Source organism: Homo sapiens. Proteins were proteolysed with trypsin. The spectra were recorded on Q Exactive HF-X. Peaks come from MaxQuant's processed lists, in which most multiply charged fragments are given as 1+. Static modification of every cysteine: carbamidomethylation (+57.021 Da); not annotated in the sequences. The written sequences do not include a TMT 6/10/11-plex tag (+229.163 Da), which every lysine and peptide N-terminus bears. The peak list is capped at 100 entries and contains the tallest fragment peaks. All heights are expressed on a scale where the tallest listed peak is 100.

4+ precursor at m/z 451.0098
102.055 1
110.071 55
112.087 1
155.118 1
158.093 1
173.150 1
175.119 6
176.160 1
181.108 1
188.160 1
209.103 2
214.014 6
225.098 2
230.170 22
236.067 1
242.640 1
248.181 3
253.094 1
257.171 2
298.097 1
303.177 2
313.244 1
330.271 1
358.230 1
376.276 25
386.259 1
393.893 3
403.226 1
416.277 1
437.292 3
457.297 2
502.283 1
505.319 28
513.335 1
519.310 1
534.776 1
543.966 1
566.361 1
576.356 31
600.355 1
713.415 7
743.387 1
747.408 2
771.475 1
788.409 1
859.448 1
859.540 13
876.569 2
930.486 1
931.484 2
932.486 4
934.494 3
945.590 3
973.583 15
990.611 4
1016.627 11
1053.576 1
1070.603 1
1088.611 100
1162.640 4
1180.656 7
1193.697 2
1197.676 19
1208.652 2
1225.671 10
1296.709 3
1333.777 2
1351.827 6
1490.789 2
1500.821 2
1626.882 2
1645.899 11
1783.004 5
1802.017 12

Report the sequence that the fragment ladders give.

Charge 4+ and m/z 451.0098 put the neutral mass of the precursor at 1800.010 Da.

Starting from water plus a proton (19.018), the y series reads from the C-terminus:
y1 376.276: +357.258 = K(+229.16)
y2 505.319: +129.043 = E
y3 576.356: +71.037 = A
y4 713.415: +137.059 = H
y? 1500.821: +787.406 = a gap (residues unknown)
Subtract the last y ion from the whole peptide (MH+): 300.20 = A with the terminal +229.16

Beginning at a proton (1.007), read the b ions from the N-terminus:
b? 358.230: +357.223 = a gap, perhaps Q, or A + G, after taking off the terminal +229.16
b? 502.283: +144.053 = a gap, perhaps G + S
b? 859.540: +357.257 = K(+229.16)
b? 973.583: +114.043 = N
b? 1088.611: +115.028 = D
b? 1225.671: +137.060 = H
b? 1296.709: +71.038 = A
Whole peptide (MH+, less water) minus the last b ion: 486.30 = a gap, perhaps E + K(+229.16)

The complement of y 1500.821 lies 57.03 from b 358.230: G

Partial sequence: AG[gap 144.053]KNDHAEK.

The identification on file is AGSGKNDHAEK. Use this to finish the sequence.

144.053 Da is SG, whose residues add up to 144.053.
The peptide's calculated mass is 1800.010 Da.

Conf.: firm
Assigned peaks: 1088.611 (b7+); 110.071 (imm H); 576.356 (y3+); 505.319 (y2+); 376.276 (y1+); 230.170 (cleaved tag); 1197.676 (a8+); 973.583 (b6+); 859.540 (b5+); 1225.671 (b8+); 713.415 (y4+); 945.590 (a6+); 1296.709 (b9+); 225.098 (int. DH-CO); 209.103 (int. HA); 1208.652 (b8-NH3+); 1500.821 (y10+); 358.230 (b2+); 1070.603 (b7-H2O+); 253.094 (int. DH); 102.055 (imm E); 502.283 (b4+); 181.108 (int. HA-CO)